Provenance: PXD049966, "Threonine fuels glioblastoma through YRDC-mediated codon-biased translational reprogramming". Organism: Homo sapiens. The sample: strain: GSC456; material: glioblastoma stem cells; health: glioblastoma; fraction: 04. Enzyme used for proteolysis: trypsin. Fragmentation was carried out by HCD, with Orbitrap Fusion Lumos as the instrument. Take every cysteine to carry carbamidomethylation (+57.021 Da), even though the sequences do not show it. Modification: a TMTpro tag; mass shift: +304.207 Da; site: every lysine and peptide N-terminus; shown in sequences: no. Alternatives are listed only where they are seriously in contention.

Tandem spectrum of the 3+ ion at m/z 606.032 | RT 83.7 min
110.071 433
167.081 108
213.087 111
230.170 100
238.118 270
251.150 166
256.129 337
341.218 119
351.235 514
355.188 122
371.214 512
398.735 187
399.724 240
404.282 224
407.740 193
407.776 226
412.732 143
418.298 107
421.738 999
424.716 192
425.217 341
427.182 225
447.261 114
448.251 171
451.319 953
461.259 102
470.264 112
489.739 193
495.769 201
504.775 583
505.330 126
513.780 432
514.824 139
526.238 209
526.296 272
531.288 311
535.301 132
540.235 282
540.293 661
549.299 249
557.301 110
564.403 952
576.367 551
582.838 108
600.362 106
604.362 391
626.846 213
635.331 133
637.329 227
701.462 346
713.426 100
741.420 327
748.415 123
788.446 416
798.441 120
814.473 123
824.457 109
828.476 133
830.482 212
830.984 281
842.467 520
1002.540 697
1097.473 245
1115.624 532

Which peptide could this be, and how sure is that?
VTAPDVDLHLK
Probability correct: 0.99
Lower-ranked matches: none

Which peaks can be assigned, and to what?
451.319 [y1], 564.403 [y2], 701.462 [y3], 351.235 [y3++], 407.776 [y4++], 514.824 [y6++], 404.282 [b1], 505.330 [b2], 576.367 [b3], 788.446 [b5], 1002.540 [b7], 1115.624 [b8], 626.846 [b9++], 427.182 [int PDVD], 110.071 [immonium H]

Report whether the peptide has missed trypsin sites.
None were missed.

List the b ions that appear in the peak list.
b1, b2, b3, b5, b7, b8 and b9.

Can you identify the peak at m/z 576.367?
The annotation at m/z 576.367 is b3, which stands for the first 3 residues (VTA), charge 1+.